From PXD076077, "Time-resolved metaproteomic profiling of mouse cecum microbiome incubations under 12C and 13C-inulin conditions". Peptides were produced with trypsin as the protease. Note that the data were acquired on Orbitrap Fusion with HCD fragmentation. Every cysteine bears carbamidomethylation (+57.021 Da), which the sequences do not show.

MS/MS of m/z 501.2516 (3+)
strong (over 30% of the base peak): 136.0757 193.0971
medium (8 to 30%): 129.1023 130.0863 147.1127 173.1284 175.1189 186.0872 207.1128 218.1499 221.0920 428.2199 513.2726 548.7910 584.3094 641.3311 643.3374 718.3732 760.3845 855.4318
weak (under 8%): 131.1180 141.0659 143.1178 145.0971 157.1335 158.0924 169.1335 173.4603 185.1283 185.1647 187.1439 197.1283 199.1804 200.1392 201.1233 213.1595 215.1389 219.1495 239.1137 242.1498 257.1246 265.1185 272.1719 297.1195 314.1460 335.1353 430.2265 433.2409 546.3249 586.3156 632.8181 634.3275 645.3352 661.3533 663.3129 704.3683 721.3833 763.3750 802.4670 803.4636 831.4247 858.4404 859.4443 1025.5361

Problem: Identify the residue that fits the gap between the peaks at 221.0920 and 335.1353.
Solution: The distance between the peaks is 114.0433, which fits the residue mass of asparagine (N), 114.0429.

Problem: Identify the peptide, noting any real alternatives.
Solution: GYNAAGIHGDLSQAK, 0.99

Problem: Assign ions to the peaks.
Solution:
ion	m/z
a2	193.0971
imm Y	136.0757
y1-H2O	129.1023
y7	718.3732
y8	855.4318
y8^2	428.2199
y1	147.1127
y11^2	548.7910
y13^2	641.3311
y2	218.1499
b2	221.0920
y1-NH3	130.0863
y12^2	584.3094
y10^2	513.2726
NA internal	186.0872
y6-H2O	643.3374
y13-NH3^2	632.8181
NAAG internal	314.1460
NA-CO internal	158.0924
y2-NH3	201.1233
y5	546.3249
y10	1025.5361
y2-H2O	200.1392
b3	335.1353
y4	433.2409
AGI internal	242.1498
NAA internal	257.1246
y6	661.3533

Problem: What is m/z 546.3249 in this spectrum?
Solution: Ion: y5. m/z: 546.3249. Corresponds to the last 5 residues (LSQAK), charge 1+.

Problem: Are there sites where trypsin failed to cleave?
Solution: It has none.

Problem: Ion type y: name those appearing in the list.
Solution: y1, y2, y4, y5, y6, y7, y8, y10, y11, y12 and y13.

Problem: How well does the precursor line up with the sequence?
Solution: The computed m/z is 501.2513; the error is therefore +0.6 ppm.